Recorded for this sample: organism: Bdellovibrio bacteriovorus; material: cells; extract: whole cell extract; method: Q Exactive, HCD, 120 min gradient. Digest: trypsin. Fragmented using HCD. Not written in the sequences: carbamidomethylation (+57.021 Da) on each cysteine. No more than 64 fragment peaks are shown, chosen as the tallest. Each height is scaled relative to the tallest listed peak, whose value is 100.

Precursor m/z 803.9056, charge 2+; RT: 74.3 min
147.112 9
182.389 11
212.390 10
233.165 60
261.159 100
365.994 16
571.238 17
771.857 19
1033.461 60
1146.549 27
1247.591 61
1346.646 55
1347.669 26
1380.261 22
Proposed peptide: LFVTLDENNREEK
Certainty: high, 90%
Theoretical neutral mass: 1605.7999 Da | Precursor error: -2.0 ppm | Intensity explained: 75% | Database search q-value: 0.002 | Species: Bdellovibrio bacteriovorus
Ions assigned: 261.159 = b2; 1247.591 = y10; 233.165 = a2; 1033.461 = y8; 1346.646 = y11; 1146.549 = y9; 147.112 = y1